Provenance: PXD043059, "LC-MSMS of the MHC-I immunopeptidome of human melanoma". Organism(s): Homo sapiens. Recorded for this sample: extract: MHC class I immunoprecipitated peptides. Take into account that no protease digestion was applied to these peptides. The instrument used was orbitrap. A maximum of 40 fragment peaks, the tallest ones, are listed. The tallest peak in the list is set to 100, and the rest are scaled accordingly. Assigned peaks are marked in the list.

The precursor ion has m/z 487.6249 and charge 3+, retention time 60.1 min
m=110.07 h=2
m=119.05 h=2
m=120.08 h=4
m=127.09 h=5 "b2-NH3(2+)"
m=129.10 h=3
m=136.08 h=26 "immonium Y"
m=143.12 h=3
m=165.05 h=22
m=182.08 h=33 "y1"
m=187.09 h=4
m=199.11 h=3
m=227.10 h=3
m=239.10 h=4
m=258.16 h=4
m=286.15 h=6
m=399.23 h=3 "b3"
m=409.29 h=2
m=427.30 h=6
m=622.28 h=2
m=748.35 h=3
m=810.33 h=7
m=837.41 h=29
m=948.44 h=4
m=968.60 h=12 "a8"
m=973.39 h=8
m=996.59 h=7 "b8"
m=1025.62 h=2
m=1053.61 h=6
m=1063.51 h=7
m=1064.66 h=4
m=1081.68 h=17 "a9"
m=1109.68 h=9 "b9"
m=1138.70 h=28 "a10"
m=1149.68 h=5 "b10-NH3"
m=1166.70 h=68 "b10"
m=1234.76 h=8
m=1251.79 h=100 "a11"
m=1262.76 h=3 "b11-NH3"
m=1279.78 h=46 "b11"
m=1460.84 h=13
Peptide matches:
- RIEERKAIIGLY [90%]
Mods: none | Chemical formula: C66H113N19O18 | Monoisotopic mass: 1459.8511 Da | Mass error: +1.2 ppm | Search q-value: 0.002 | Residues the ladder does not order: R1-E3, E4-I8